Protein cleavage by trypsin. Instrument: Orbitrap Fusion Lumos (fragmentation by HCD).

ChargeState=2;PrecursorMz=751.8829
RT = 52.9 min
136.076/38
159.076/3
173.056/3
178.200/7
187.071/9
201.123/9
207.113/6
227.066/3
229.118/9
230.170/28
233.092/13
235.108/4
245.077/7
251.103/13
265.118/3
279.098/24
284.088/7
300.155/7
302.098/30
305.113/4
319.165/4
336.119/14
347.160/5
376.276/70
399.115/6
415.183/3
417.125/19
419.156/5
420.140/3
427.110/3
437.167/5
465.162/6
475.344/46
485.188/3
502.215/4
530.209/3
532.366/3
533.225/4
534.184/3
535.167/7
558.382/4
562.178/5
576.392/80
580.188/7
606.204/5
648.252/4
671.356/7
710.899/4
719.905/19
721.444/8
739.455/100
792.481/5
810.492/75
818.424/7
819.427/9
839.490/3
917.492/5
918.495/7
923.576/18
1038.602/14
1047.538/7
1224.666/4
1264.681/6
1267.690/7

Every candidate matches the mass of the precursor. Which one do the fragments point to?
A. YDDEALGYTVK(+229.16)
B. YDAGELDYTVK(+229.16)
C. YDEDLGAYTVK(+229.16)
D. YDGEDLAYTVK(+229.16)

D, namely YDGEDLAYTVK(+229.16). Matched fragment ions of the b and y series: 6 for A, 6 for B, 7 for C and 12 for D.

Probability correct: 99%
Fragment matches: y(4) (739.455); y(3) (576.392); y(5) (810.492); y(1) (376.276); y(2) (475.344); Imm-Y (136.076); internal DGE (302.098); cleaved tag (230.170); b(2) (279.098); internal DGED (417.125); y(6) (923.576); y(7) (1038.602); b(3) (336.119); a(2) (251.103); internal TV (201.123); internal DL (229.118); internal GE (187.071); y(4)-H2O (721.444); internal DLA (300.155); b(5) (580.188); internal DGE-H2O (284.088); internal ED (245.077); internal AY-CO (207.113); b(4) (465.162); y(5)-H2O (792.481); b(5)-H2O (562.178); a(4) (437.167); internal AY (235.108); y(9) (1224.666); y(3)-H2O (558.382); internal GE-CO (159.076); internal DG (173.056); internal GEDL (415.183); internal ED-H2O (227.066); internal YT (265.118)